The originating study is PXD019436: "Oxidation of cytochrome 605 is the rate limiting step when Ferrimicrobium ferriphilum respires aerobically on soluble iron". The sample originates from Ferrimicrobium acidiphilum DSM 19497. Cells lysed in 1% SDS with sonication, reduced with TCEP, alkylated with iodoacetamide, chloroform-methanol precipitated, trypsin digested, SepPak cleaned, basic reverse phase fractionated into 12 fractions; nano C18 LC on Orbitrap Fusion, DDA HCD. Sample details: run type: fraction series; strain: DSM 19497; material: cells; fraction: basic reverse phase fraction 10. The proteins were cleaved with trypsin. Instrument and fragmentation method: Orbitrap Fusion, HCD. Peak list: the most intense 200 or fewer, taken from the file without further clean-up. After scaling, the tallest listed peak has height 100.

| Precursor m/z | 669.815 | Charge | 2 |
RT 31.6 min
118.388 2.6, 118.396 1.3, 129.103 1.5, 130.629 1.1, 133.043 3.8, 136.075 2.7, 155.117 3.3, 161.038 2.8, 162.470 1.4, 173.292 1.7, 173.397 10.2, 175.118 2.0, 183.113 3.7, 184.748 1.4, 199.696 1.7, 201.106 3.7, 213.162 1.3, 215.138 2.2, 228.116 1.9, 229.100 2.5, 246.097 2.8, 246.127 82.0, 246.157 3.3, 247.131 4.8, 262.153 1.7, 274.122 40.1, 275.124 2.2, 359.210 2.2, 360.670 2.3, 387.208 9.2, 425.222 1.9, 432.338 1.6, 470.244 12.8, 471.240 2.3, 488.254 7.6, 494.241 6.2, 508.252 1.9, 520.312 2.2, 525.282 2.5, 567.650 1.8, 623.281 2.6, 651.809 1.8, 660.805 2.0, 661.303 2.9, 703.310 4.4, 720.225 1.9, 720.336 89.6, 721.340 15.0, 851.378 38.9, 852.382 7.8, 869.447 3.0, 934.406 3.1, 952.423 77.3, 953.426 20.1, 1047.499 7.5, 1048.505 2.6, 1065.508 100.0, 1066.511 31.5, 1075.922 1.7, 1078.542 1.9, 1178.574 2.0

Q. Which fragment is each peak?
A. 175.118 y1, 262.153 y2, 494.241 y4, 623.281 y5, 720.336 y6, 360.670 y6^2+, 851.378 y7, 952.423 y8, 1065.508 y9, 1178.574 y10, 274.122 b2, 387.208 b3, 488.254 b4, 703.310 y6-NH3, 934.406 y8-H2O, 1047.499 y9-H2O, 470.244 b4-H2O, 133.043 a1, 246.127 a2, 359.210 a3, 660.805 parent-H2O^2+, 661.303 parent-NH3^2+, 201.106 MP-CO internal, 215.138 LT internal, 229.100 MP internal, 247.131 a2 iso1, 275.124 b2 iso1, 721.340 y6 iso1, 852.382 y7 iso1, 953.426 y8 iso1, 1048.505 y9-H2O iso1, 1066.511 y9 iso1

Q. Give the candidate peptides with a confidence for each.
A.
1. C[+57.0215]ILTMPETMSR	firm, 99%

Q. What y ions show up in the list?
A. y1, y2, y4, y5, y6, y7, y8, y9 and y10.

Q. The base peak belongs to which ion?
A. m/z 1065.508 is due to y9, that is, the last 9 residues (LTMPETMSR), charge 1+.

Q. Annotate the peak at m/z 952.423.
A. Peak m/z 952.423 -> y8: the last 8 residues (TMPETMSR), charge 1+.

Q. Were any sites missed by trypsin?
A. None present.